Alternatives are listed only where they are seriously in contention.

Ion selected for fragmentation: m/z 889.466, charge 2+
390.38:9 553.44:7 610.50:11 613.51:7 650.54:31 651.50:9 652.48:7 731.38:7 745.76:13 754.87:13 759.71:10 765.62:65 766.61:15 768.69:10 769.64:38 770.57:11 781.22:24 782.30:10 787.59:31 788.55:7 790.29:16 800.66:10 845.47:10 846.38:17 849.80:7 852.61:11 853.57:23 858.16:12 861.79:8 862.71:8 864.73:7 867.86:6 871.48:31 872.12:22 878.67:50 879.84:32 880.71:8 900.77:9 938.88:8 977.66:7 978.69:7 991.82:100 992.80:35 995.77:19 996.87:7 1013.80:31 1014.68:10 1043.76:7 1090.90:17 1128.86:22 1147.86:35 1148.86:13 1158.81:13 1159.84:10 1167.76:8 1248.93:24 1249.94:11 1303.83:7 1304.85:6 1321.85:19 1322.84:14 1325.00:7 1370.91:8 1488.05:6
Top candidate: EISEATGVILDPVYSGK - 99%
PTMs: none | Molecular formula: C79H128N18O28 | Calculated monoisotopic mass: 1776.9145 Da | Matched intensity: 63% | Cleavages seen: 11 of 16 | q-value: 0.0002 | Measured neutral mass: 1776.917 Da
Fragment matches: y5 553.44; b6-H2O 613.51; y6 650.54; y6 isotope 651.50; y15-H2O++ or a8 759.71; y7 765.62; y7 isotope 766.61; y15++ 768.69; b8-H2O 769.64; b8-H2O isotope 770.57; b8 787.59; b8 isotope 788.55; y8-NH3 861.79; y8 878.67; y8 isotope 879.84; b9 900.77; y9 991.82; y9 isotope 992.80; b10-H2O 995.77; b10-H2O isotope 996.87; b10 1013.80; b10 isotope 1014.68; y10 1090.90; b11 1128.86; y11 1147.86; y11 isotope 1148.86; y12 1248.93; y12 isotope 1249.94; b13 1325.00; b14 1488.05

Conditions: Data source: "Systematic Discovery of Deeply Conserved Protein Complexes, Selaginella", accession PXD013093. The sample comes from Selaginella moellendorffii. Sample details: run type: fraction series; material: green tissue; extract: native protein extract, size exclusion chromatography; fraction: SEC fraction 23. Enzyme: trypsin. Spectra from Orbitrap Fusion Lumos. Fragment m/z values are accurate only to about 0.5.